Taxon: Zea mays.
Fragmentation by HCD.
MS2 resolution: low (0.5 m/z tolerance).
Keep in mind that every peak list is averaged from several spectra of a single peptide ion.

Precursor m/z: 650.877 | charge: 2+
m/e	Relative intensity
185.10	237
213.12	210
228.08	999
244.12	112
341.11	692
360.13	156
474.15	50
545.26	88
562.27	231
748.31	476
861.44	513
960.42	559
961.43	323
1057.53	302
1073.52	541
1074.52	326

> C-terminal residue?
Lysine, symbol K.

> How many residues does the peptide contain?
Number of residues: 12.

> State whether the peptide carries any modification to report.
No, none to report.

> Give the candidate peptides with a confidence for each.
#1 NIIVISVDSVNK 99%

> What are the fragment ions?
| m/z | ion |
|---|---|
| 360.13 | y3 |
| 562.27 | y5 |
| 748.31 | y7 |
| 861.44 | y8 |
| 960.42 | y9 |
| 1073.52 | y10 |
| 228.08 | b2 |
| 341.11 | b3 |
| 244.12 | y2-NH3 |
| 545.26 | y5-NH3 |
| 961.43 | y9 M+1 |
| 1074.52 | y10 M+1 |

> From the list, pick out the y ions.
y3, y5, y7, y8, y9 and y10.

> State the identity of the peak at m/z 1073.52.
mz=1073.52; ion=y10; description=the last 10 residues (IVISVDSVNK), charge 1+

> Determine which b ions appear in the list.
b2 and b3.